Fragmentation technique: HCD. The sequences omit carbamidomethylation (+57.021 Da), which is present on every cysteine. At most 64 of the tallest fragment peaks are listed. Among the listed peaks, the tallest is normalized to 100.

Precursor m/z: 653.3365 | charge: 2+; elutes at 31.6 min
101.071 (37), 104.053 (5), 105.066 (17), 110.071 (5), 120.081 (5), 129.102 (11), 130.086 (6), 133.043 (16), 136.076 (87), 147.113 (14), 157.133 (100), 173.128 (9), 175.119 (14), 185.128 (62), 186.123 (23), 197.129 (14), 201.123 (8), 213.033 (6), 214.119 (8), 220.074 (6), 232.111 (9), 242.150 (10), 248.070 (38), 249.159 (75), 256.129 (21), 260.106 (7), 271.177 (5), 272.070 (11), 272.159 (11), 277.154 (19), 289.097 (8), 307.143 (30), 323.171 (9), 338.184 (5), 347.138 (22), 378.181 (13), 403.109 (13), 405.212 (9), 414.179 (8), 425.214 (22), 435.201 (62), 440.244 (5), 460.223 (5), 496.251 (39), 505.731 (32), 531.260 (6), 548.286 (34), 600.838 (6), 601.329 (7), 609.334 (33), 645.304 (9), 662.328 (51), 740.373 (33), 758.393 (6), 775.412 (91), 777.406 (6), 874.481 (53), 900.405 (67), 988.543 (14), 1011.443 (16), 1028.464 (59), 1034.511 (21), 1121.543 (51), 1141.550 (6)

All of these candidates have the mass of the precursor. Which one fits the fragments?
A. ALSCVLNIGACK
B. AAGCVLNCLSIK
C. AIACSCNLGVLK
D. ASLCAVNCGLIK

Result: A, ALSCVLNIGACK.

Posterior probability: 0.99
Ion assignments: {"y1-H2O": 129.102, "y1-NH3": 130.086, "immonium C(cam)": 133.043, "y1": 147.113, "a2": 157.133, "int LS-CO": 173.128, "b2": 185.128, "int LS": 201.123, "int SC-CO": 220.074, "int CV-CO": 232.111, "int IGA": 242.150, "int SC": 248.070, "int CV": 260.106, "b3": 272.159, "int GAC": 289.097, "y2": 307.143, "int SCV": 347.138, "y3": 378.181, "b4-H2O": 414.179, "y4": 435.201, "int LSCV": 460.223, "b5": 531.260, "y5": 548.286, "y6-NH3": 645.304, "y6": 662.328, "b7-H2O": 740.373, "b7": 758.393, "y7": 775.412, "y8": 874.481, "y9": 1034.511, "y10": 1121.543, "b11-H2O": 1141.550}
Probably mixed in: YLQCMLASYR, charge 2, m/z 652.81; its peaks: y1 175.119, b2 277.154, y2 338.184, b3 405.212, y3 425.214, y4 496.251, y5 609.334, y7 900.405, y8 1028.464